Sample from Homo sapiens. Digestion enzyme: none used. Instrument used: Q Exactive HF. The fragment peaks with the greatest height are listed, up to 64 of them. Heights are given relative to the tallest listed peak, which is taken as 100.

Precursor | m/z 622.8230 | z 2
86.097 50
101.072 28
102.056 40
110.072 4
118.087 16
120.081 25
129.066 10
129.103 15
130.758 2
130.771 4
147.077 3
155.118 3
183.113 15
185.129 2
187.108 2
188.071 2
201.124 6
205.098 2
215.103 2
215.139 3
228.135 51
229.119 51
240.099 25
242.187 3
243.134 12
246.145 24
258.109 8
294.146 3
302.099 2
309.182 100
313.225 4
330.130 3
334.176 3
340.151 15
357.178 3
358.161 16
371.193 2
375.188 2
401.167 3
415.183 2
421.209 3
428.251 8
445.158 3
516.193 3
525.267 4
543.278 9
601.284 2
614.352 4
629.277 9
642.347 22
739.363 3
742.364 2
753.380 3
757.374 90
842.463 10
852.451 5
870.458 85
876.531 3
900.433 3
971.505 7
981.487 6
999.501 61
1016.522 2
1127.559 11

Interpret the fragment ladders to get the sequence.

Charge 2+ and m/z 622.8230 put the neutral mass of the precursor at 1243.631 Da.

y series | from C-terminus | start H2O + H+ (19.018):
y1 118.087: +99.069 = V
y2 246.145: +128.058 = Q
y3 375.188: +129.043 = E
The last y ion falls 869.45 short of MH+, which corresponds to a gap, not read here

b ladder from the N-terminus, baseline proton = 1.007:
b2 242.187: +241.180 = a mass that would fit K + L/I
b3 313.225: +71.038 = A
b4 428.251: +115.026 = D
b5 543.278: +115.027 = D
b6 642.347: +99.069 = V
b7 757.374: +115.027 = D
b8 870.458: +113.084 = L/I
b9 999.501: +129.043 = E
b10 1127.559: +128.058 = Q
What is left from the last b ion to MH+ less water: 99.07 = V

Combined: (241.180 Da)ADDVDLEQV. These steps give only the mass of each gap. L stands for leucine or isoleucine, which have the same mass.

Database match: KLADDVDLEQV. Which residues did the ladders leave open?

KL weighs 241.179, for the gap of 241.180.
Calculated mass 1243.630 Da; observed 1243.631 Da.

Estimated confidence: 0.99
Annotated peaks: 757.374 b7; 870.458 b8; 999.501 b9; 228.135 y2-H2O; 229.119 y2-NH3; 86.097 L/I immonium; 102.056 E immonium; 101.072 Q immonium; 240.099 int(EQ-H2O); 246.145 y2; 642.347 b6; 118.087 y1; 358.161 y3-NH3; 243.134 int(LE); 1127.559 b10; 842.463 a8; 543.278 b5; 428.251 b4; 258.109 int(EQ); 971.505 a9; 981.487 b9-H2O; 852.451 b8-H2O; 313.225 b3; 614.352 a6; 525.267 b5-H2O; 739.363 b7-H2O; 357.178 y3-H2O; 242.187 b2; 215.139 int(LE-CO); 330.130 int(DDV); 445.158 int(DDVD); 401.167 int(ADDV); 215.103 int(DV); 375.188 y3; 187.108 int(DV-CO); 302.099 int(ADD); 415.183 int(LADD); 371.193 int(LEQ); 185.129 int(LA)